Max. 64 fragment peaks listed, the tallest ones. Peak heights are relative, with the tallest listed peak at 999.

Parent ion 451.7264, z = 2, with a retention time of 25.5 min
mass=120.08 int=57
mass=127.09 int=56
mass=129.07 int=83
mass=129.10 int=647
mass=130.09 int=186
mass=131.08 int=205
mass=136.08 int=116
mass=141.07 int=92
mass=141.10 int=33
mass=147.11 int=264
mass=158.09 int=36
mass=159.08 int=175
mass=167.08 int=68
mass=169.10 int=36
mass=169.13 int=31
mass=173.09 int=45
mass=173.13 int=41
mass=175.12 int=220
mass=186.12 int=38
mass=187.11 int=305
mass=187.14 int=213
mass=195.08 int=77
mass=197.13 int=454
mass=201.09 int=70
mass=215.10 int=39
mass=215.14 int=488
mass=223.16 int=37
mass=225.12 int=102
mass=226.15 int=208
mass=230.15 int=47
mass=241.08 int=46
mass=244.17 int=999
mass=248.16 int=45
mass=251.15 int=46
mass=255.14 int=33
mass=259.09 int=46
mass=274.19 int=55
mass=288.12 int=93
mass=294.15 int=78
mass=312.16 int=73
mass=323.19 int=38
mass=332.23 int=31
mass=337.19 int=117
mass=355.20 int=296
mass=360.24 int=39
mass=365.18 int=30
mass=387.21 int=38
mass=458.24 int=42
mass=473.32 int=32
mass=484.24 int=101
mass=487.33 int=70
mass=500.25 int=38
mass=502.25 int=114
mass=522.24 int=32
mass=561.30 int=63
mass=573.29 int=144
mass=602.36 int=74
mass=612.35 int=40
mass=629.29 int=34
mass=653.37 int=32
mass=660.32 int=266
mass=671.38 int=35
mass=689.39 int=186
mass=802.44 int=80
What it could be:
  ELSAEEPK | 99%
PTMs: none
Chemical formula: C38H63N9O16
Matched intensity: 50%
Source protein: Antigen, putative (TDE_2242, Q73KH6)
Residues: 73-80
Taxon: Treponema denticola
Residues whose order the peaks leave open: E1-L2
Peak labels: 129.10: y1-H2O, 130.09: y1-NH3, 147.11: y1, 215.14: a2, 225.12: b2-H2O, 226.15: y2-H2O, 244.17: y2, 288.12: int. SAE, 312.16: b3-H2O, 355.20: y3-H2O, 484.24: y4-H2O, 502.25: y4, 573.29: y5, 660.32: y6

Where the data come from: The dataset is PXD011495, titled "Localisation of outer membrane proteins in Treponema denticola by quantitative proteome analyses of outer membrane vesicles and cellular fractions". Source species: Treponema denticola ATCC 35405. Conditions of this sample: strain: ATCC 35405. Proteins were cut into peptides with trypsin. Source instrument: Q Exactive.